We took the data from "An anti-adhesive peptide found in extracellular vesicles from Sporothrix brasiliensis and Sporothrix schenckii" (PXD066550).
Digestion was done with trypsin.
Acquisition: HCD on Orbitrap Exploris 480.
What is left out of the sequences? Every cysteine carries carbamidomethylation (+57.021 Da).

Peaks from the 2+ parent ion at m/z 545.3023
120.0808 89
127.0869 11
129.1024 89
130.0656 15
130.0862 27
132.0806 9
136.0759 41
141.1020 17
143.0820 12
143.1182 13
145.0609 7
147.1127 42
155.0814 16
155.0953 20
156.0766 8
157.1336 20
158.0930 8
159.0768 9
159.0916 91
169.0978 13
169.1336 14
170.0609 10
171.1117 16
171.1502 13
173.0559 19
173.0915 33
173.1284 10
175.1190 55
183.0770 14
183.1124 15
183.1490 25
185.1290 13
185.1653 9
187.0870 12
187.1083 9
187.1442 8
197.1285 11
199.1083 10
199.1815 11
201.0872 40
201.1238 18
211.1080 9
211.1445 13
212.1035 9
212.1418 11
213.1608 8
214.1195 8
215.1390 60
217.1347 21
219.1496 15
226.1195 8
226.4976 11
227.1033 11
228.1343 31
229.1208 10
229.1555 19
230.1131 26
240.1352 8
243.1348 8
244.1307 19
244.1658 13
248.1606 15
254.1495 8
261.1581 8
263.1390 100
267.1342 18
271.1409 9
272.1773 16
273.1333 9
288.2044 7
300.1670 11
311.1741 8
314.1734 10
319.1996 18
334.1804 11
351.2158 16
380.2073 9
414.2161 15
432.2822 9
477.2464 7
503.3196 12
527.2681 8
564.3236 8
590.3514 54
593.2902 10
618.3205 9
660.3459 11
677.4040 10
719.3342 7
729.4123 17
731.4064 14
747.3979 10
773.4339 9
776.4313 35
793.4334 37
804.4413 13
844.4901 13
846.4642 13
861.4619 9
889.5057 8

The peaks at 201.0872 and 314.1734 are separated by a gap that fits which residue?
gap=113.0862; residue=leucine or isoleucine (L/I); residue mass=113.0841

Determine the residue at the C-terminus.
It is lysine (K).

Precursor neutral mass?
It comes to 1088.590 Da, via (m/z − 1.00728) × 2.

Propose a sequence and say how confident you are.
EALWSAIATK
Confidence: 0.99

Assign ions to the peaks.
129.10: y1-H2O+, 130.09: y1-NH3+, 147.11: y1+, 159.09: imm W, 173.09: a2+, 183.08: b2-H2O+, 201.09: b2+, 248.16: y2+, 314.17: b3+, 319.20: y3+, 380.21: y7-NH3++, 432.28: y4+, 503.32: y5+, 590.35: y6+, 776.43: y7+

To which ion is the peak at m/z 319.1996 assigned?
Ion y3+ is the peak at m/z 319.1996: the last 3 residues (ATK), charge 1+.

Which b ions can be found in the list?
b2 and b3.

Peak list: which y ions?
y1, y2, y3, y4, y5, y6 and y7.

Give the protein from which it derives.
D-lactate ferricytochrome c oxidoreductase (DLD1_2, A0ABP0BXM6, Sporothrix eucalyptigena), residues 483 to 492 (other genes whose proteins hold it: 2).